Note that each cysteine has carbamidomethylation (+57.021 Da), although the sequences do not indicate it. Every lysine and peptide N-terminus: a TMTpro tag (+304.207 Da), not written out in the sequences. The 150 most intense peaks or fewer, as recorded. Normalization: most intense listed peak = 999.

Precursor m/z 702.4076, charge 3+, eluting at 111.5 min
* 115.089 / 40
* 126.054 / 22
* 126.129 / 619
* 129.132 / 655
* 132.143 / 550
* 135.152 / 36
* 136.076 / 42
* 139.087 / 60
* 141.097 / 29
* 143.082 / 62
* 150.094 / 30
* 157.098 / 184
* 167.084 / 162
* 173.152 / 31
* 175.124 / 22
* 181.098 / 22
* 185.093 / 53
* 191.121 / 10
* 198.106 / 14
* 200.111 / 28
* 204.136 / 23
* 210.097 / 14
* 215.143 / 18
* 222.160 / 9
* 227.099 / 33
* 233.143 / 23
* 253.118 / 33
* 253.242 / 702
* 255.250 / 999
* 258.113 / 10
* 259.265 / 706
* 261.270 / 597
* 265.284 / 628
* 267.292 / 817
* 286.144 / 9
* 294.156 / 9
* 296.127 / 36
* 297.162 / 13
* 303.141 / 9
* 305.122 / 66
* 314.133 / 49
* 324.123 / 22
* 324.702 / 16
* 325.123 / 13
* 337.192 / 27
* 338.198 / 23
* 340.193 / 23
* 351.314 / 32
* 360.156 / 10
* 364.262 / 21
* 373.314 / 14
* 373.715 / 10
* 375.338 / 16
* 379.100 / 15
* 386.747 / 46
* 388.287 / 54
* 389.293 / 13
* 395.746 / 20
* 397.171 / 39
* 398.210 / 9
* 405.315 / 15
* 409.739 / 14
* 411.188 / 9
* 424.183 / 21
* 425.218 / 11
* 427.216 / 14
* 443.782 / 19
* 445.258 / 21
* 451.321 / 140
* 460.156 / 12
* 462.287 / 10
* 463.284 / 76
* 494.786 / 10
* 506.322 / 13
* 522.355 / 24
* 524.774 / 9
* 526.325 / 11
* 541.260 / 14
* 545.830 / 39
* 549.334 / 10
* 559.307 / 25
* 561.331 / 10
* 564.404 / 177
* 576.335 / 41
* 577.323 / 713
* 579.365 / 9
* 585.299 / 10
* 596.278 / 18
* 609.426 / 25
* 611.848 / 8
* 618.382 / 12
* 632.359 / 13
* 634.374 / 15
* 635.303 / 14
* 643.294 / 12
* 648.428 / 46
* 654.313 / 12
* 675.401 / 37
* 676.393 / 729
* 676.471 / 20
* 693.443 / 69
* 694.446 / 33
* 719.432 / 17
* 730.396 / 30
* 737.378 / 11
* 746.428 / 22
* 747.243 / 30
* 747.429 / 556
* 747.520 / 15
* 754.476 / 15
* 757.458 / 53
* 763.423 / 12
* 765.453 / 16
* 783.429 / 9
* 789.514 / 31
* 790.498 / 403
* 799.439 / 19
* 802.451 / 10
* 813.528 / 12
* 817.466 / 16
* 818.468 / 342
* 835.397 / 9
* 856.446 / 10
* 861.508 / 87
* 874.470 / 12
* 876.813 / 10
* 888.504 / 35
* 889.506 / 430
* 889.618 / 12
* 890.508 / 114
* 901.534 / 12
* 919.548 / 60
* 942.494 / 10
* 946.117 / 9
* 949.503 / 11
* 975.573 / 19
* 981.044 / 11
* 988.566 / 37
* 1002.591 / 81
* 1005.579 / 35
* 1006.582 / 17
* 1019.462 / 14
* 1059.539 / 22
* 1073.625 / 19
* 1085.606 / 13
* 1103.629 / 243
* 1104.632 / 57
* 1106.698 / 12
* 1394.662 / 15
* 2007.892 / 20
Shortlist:
- TGNVAAAIPSEPELK - 0.99
Elemental formula: C81[13C]14H159N19[15N]4O29 | Error: -0.7 ppm | Taxon: Cricetulus griseus | Neutral mass: 2104.201 Da | Termini: one end was not made by the enzyme | Order not fixed by the main ion series: T1-G2, P9-S10
Peaks accounted for: 126.129 = reporter ion; 129.132 = reporter ion; 132.143 = reporter ion; 135.152 = reporter ion; 314.133 = int PSE; 386.747 = y4-H2O++; 395.746 = y4++; 411.188 = int PSEP; 427.216 = int IPSE; 451.321 = y1+; 463.284 = b2+; 494.786 = y6-H2O++; 549.334 = a3+; 559.307 = b3-H2O+; 564.404 = y2+; 577.323 = b3+; 676.393 = b4+; 693.443 = y3+; 694.446 = y3+ M+1; 719.432 = a5+; 730.396 = b5-NH3+; 747.429 = b5+; 790.498 = y4+; 818.468 = b6+; 861.508 = a7+; 889.506 = b7+; 890.508 = b7+ M+1; 901.534 = y5-H2O+; 919.548 = y5+; 988.566 = y6-H2O+; 1002.591 = b8+; 1085.606 = y7-H2O+; 1103.629 = y7+; 1104.632 = y7+ M+1

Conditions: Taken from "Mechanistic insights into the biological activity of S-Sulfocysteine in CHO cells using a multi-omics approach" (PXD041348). The sample under study is from Cricetulus griseus. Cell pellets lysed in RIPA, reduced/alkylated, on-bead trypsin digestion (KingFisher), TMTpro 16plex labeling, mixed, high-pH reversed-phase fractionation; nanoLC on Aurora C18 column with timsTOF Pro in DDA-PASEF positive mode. The sample: run type: fraction series; strain: CHO-K1 GS; material: cells; extract: tryptic peptides, high pH reversed-phase fraction; fraction: fraction 2. The proteins had been digested by trypsin. Instrument: timsTOF Pro.